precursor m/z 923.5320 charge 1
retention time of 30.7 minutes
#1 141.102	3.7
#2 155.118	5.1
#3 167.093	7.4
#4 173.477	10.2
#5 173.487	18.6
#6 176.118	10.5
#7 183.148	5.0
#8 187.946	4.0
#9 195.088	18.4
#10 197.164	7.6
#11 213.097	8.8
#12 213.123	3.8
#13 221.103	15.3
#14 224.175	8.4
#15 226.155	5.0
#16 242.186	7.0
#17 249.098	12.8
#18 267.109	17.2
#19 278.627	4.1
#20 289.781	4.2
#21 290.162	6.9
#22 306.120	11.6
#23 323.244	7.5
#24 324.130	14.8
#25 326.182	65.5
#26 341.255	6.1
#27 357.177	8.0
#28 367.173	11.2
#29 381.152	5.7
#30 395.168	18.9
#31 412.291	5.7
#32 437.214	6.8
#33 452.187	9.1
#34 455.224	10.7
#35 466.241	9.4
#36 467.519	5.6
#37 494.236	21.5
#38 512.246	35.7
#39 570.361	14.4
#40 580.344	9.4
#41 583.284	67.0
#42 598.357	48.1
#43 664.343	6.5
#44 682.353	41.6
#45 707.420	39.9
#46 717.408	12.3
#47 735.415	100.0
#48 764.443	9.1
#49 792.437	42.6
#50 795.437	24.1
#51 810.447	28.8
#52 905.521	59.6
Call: KLVAGEHGL
Certainty: secure, 99%
Modified residues: none | Explained intensity: 80% | Protein's organism: Homo sapiens | Precursor neutral mass: 922.525 Da | Order not shown by the fragments: none
Marked peaks: int. HG-CO (167.093) | int. HG (195.088) | b2 (242.186) | int. EH-H2O (249.098) | int. EH (267.109) | int. GEH-H2O (306.120) | int. GEH (324.130) | y3 (326.182) | b3 (341.255) | int. VAGE (357.177) | int. GEHG (381.152) | int. AGEH (395.168) | b4 (412.291) | y4-H2O (437.214) | y4 (455.224) | y5-H2O (494.236) | y5 (512.246) | a6 (570.361) | b6-H2O (580.344) | y6 (583.284) | b6 (598.357) | y7-H2O (664.343) | y7 (682.353) | a7 (707.420) | b7-H2O (717.408) | b7 (735.415) | a8 (764.443) | b8 (792.437) | y8 (795.437) | precursor-H2O (905.521)

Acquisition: Organism of origin: Homo sapiens. Sample conditions: run type: fraction series; strain: SK-N-MC expressing HLA-A*02:01; material: cells; health: Ewing sarcoma; treatment: untreated; extract: HLA class I peptides (bb7.2 immunoprecipitation); fraction: 4. The workflow contained no protease digestion step. Recorded on Orbitrap Fusion.